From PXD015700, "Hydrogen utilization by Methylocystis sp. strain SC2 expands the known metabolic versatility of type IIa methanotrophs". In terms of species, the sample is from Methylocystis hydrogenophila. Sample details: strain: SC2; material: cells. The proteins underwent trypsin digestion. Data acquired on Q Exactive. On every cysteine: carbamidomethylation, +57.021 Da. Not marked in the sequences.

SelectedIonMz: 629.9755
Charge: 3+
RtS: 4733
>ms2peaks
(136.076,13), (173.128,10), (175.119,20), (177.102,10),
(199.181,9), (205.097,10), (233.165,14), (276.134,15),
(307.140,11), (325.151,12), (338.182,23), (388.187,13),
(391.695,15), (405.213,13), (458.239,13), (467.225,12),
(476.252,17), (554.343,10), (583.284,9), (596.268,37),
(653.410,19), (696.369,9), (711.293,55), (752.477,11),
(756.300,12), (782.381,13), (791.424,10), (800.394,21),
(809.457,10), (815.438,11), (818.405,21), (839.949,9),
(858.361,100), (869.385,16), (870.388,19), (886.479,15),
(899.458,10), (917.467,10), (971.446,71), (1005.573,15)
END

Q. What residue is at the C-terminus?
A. R = arginine.

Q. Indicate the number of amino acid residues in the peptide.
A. 16 residues long.

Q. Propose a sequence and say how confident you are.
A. QYIAPGSTVLFDEEYR, probability 0.99

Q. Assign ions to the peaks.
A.
858.361  y(6)
971.446  y(7)
711.293  y(5)
596.268  y(4)
338.182  y(2)
800.394  b(8)-H2O
818.405  b(8)
175.119  y(1)
476.252  b(4)
458.239  b(4)-H2O
136.076  imm Y
388.187  b(3)-NH3
405.213  b(3)
467.225  y(3)
917.467  b(9)
899.458  b(9)-H2O